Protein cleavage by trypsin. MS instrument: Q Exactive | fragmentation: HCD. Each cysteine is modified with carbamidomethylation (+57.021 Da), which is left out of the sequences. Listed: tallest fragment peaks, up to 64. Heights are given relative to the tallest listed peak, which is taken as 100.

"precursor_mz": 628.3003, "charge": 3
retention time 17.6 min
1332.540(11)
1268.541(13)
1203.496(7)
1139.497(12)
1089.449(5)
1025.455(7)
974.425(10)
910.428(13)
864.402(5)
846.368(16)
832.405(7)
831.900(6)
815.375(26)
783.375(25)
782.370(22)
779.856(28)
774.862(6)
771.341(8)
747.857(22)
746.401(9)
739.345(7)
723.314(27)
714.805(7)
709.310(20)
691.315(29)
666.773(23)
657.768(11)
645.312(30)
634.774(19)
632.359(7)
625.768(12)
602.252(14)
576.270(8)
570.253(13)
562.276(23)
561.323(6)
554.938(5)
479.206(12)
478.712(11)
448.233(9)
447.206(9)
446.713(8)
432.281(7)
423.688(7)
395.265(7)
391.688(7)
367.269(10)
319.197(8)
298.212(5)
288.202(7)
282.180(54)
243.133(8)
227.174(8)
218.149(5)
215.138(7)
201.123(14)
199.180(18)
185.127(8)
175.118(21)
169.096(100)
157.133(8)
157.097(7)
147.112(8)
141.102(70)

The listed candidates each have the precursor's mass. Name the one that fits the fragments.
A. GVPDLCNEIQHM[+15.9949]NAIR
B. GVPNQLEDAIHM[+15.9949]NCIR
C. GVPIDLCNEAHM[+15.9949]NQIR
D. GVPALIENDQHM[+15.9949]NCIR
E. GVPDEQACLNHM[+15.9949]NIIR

D. Matches among the b and y ions: 4 for A, 9 for B, 4 for C, 17 for D and 4 for E.

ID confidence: 99%
Marked peaks: [(175.12, "y1 +R"), (288.20, "y2 +I"), (448.23, "y3 +C"), (562.28, "y4 +N"), (709.31, "y5 +M[+15.9949]"), (846.37, "y6 +H"), (423.69, "y6++"), (974.43, "y7 +Q"), (1089.45, "y8 +D"), (1203.50, "y9 +N"), (602.25, "y9++"), (1332.54, "y10 +E"), (666.77, "y10++"), (723.31, "y11++ +I"), (779.86, "y12++ +L"), (815.38, "y13++ +A"), (576.27, "y14+++ +P"), (157.10, "b2 +GV"), (645.31, "y5-CH4SO"), (782.37, "y6-CH4SO"), (391.69, "y6-CH4SO++"), (910.43, "y7-CH4SO"), (479.21, "y7-NH3++"), (1025.46, "y8-CH4SO"), (1139.50, "y9-CH4SO"), (570.25, "y9-CH4SO++"), (1268.54, "y10-CH4SO"), (634.77, "y10-CH4SO++"), (657.77, "y10-H2O++"), (691.32, "y11-CH4SO++"), (714.81, "y11-NH3++"), (747.86, "y12-CH4SO++"), (771.34, "y12-NH3++"), (783.38, "y13-CH4SO++"), (282.18, "PAL internal"), (298.21, "ALI internal"), (395.27, "PALI internal")]
Apparently also in the isolation window: VKEMTERLEDEEEM[+15.9949]NAELTAK, 4+, precursor 628.54. Ions: y1 147.11, y2 218.15, y3 319.20, y4 432.28, y5 561.32, y6 632.36, y7 746.40